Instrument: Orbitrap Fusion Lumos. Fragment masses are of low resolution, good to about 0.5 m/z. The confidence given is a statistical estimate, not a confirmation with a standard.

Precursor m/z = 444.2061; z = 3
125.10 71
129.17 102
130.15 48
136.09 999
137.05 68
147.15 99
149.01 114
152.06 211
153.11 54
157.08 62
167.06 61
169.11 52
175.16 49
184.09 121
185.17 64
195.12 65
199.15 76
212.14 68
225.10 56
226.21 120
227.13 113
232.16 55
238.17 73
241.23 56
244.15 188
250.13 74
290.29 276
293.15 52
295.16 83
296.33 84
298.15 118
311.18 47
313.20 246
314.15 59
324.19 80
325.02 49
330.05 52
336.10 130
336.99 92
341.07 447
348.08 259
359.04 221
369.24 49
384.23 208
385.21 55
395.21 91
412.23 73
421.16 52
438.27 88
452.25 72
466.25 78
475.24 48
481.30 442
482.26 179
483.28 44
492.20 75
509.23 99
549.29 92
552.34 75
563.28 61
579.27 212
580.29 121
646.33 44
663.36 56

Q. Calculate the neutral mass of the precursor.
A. From (m/z − 1.00728) × 3 we get 1329.596 Da.

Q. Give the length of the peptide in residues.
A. 13 amino acid residues.

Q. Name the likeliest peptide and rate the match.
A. NPPEAATAPAS(ph)PK 98%

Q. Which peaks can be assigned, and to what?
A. 147.15 [y1]; 157.08 [y3-H3PO4++]; 184.09 [a2]; 195.12 [b2-NH3]; 212.14 [b2]; 226.21 [y2-H2O]; 244.15 [y2]; 290.29 [y5++]; 313.20 [y3-H3PO4]; 341.07 [b7++]; 384.23 [y4-H3PO4]; 385.21 [y4-H3PO4 13C]; 421.16 [b4-NH3]; 481.30 [y5-H3PO4]; 482.26 [y4]; 483.28 [y4 13C]; 492.20 [b5-NH3]; 509.23 [b5]; 552.34 [y6-H3PO4]; 579.27 [y5]; 663.36 [b7-H2O]

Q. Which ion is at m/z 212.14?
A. The ion b2 accounts for m/z 212.14: the first 2 residues (NP), charge 1+.